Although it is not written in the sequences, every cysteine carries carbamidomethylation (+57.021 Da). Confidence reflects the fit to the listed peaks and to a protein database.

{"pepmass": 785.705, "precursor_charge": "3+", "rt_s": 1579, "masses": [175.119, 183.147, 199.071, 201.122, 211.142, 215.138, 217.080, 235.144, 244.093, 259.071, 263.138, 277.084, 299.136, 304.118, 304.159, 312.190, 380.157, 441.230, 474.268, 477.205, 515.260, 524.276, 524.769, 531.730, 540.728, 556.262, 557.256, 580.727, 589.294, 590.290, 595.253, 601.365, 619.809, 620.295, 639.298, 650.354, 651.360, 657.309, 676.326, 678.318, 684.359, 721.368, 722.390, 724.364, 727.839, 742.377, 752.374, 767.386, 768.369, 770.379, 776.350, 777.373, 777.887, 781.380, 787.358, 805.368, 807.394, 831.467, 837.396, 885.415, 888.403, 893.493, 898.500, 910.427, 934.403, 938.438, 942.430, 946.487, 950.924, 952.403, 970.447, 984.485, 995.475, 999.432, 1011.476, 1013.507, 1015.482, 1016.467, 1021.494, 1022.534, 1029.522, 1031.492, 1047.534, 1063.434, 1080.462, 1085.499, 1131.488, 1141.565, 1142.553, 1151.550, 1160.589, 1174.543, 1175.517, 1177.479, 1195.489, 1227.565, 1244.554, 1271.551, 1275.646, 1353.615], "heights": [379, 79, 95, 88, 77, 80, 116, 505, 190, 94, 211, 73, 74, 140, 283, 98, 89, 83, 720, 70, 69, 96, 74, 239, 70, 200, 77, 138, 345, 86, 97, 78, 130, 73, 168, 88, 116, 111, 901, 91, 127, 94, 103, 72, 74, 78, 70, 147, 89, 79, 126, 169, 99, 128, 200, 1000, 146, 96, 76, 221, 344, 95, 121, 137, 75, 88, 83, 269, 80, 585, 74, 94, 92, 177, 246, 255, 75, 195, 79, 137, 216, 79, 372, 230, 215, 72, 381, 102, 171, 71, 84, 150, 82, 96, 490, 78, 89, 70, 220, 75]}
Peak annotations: y1 +R = 175.119, y2 +E = 304.159, y4 +GI = 474.268, y5 +D = 589.294, y6 +S = 676.326, y7 +E = 805.368, y8 +M(ox) = 952.403, y9 +Q = 1080.462, y10 +D = 1195.489, b2 +YV = 263.138, b5 +KPL = 601.365, b7 +TE = 831.467, b8 +D = 946.487, b9 +T = 1047.534, b9++ = 524.276, b11 +LD = 1275.646, y7-H2O = 787.358, y8-CH4SO = 888.403, y9-CH4SO = 1016.467, y9-NH3 = 1063.434, y9-H2O++ = 531.730, y10-CH4SO = 1131.488, y10-H2O = 1177.479, b9-H2O = 1029.522, b9-H2O++ = 515.260, a2 = 235.144, PL-CO internal = 183.147, DT-H2O internal = 199.071, PL internal = 211.142, LT internal = 215.138, DT internal = 217.080, DQ internal = 244.093, M(ox)E internal = 277.084, PLT internal = 312.190, PLTED internal = 556.262, PLTEDT internal = 657.309
Rank 1: YVKPLTEDTLDQM(ox)ESDGIER, probability 99%
Modified residues: oxidation on M13; Share of listed intensity explained: 59%; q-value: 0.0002; Measured neutral mass: 2354.093 Da

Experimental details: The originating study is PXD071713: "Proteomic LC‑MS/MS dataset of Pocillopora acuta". organism=Pocillopora acuta. Sample details: material: whole larvae (pool of 10); time: stage 4 settler. Proteins were proteolysed with trypsin. The measurements used Q Exactive HF as the mass spectrometer and HCD for fragmentation.